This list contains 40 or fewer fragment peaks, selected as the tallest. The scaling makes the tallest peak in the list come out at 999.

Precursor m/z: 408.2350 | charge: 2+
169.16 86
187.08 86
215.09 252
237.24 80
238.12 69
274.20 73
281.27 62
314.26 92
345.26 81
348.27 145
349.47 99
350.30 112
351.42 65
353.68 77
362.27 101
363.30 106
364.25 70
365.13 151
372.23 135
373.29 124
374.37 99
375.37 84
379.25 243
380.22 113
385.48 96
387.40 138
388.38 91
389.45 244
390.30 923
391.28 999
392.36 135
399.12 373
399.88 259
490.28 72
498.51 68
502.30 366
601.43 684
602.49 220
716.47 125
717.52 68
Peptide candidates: {"VDVDLRV": "99%"}
Formula: C35H62N10O12
Calculated mass: 814.4549 Da
Explained intensity: 33%
Bonds covered: 5 of 6
Measured neutral mass: 814.455 Da
Order not fixed by the main ion series: R6-V7
Peak assignments: 601.43 -> y5 | 399.12 -> precursor-H2O++ | 502.30 -> y4 | 215.09 -> b2 | 602.49 -> y5 isotope | 387.40 -> y3 | 716.47 -> y6 | 314.26 -> b3 | 187.08 -> a2 | 274.20 -> y2 | 717.52 -> y6 isotope

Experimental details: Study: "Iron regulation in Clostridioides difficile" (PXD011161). Organism of origin: Clostridioides difficile 050-P50-2011. Conditions of this sample: material: cells (cytoplasmic proteome); genotype: wild type; treatment: high iron; dose: 15 µM iron; time: exponential growth phase; medium: Clostridium difficile minimal medium (CDMM). The enzyme used for digestion was trypsin. MS2 spectra: CID, acquired on LTQ Orbitrap Elite. Fragments were measured at unit resolution, so match them within 0.5 m/z.